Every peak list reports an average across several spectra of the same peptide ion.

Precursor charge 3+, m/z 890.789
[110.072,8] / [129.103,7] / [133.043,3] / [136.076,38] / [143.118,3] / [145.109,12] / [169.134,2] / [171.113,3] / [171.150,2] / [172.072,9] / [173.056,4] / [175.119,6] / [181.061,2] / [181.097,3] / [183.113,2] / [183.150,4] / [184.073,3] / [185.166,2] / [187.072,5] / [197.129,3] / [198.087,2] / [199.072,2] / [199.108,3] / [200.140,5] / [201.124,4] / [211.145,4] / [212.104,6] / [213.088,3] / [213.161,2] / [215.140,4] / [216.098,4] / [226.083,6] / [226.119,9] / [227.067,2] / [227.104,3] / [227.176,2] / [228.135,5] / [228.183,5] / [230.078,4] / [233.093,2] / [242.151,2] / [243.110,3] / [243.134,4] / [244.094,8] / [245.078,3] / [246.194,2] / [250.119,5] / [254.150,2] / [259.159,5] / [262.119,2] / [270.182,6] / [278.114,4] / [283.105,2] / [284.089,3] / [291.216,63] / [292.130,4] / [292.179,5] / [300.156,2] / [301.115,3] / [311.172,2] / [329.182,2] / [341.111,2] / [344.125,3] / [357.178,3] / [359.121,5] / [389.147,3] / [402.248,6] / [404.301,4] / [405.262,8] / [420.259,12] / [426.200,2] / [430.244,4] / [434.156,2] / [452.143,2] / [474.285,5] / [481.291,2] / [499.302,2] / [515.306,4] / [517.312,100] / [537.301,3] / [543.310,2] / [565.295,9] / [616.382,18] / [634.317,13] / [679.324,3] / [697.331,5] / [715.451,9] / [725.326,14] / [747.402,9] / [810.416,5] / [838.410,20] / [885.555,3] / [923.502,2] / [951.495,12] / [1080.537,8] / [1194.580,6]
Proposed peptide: [+144.1021]-FLC[+57.0215]C[+57.0215]LLENYQNGEGIVVPEK[+144.1021] (high)
Mods: an iTRAQ 4-plex tag on the N-terminus, carbamidomethylation on C3, carbamidomethylation on C4 and an iTRAQ 4-plex tag on K20
Chemical formula: C113[13C]6H188N28[15N]2O35S2
Intensity explained: 73%
Bond coverage: 14 of 19
Stretches of unproven order: Y9-E13, G14-I15
Fragment assignments:
| m/z | ion |
|---|---|
| 291.216 | y1 +K[+144.1021] |
| 420.259 | y2 +E |
| 517.312 | y3 +P |
| 259.159 | y3^2 |
| 616.382 | y4 +V |
| 715.451 | y5 +V |
| 885.555 | y7 +GI |
| 292.179 | b1 +[+144.1021]-F |
| 405.262 | b2 +L |
| 565.295 | b3 +C[+57.0215] |
| 725.326 | b4 +C[+57.0215] |
| 838.410 | b5 +L |
| 951.495 | b6 +L |
| 1080.537 | b7 +E |
| 1194.580 | b8 +N |
| 402.248 | y2-H2O |
| 499.302 | y3-H2O |
| 537.301 | a3 |
| 697.331 | a4 |
| 810.416 | a5 |
| 923.502 | a6 |
| 143.118 | GI-CO internal |
| 169.134 | VP-CO internal |
| 171.113 | GI internal |
| 172.072 | NG internal |
| 185.166 | IV-CO internal |
| 187.072 | GE internal |
| 197.129 | VP internal |
| 199.108 | PE-CO internal |
| 213.161 | IV internal |
| 215.140 | LE-CO internal |
| 216.098 | EN-CO internal |
| 226.083 | EN-H2O internal |
| 227.104 | PE internal |
| 227.176 | LL internal |
| 243.110 | QN internal |
| 243.134 | LE internal |
| 244.094 | EN internal |
| 250.119 | NY-CO internal |
| 270.182 | GIV internal |
| 278.114 | NY internal |
| 283.105 | NGE-H2O internal |
| 292.130 | YQ internal |
| 300.156 | EGI internal |
| 301.115 | NGE internal |
| 357.178 | LEN internal |
| 434.156 | LC[+57.0215]C[+57.0215] internal |
| 133.043 | imm(C(cam)) |
| 136.076 | imm(Y) |
| 145.109 | tag ion |

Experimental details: The sample was prepared from Plasmodium falciparum. Fragmentation | HCD.